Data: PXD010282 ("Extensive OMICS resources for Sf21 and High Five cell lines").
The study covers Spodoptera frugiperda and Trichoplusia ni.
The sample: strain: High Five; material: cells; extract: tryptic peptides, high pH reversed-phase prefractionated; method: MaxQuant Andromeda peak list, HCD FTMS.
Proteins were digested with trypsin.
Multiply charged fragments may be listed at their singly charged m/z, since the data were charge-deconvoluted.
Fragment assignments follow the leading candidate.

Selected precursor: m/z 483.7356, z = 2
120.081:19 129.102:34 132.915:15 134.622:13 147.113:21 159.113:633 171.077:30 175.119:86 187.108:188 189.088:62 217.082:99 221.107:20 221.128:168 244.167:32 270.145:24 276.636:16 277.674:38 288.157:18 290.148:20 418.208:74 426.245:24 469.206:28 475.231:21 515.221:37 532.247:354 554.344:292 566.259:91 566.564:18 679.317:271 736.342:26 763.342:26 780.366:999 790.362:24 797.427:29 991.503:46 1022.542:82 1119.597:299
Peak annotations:
175.119	y1
290.148	y2
418.208	y3
532.247	y4
679.317	y5
780.366	y6
187.108	b2
288.157	b3
515.221	y4-NH3
763.342	y6-NH3
270.145	b3-H2O
159.113	a2
475.231	precursor-NH3^2
120.081	Imm-F
Likeliest peptide: SVTFNQDR (secure)
PTMs: none
Theoretical neutral mass: 965.4567 Da
Intensity explained: 65%
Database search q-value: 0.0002
Species: Trichoplusia ni
Precursor neutral mass: 965.457 Da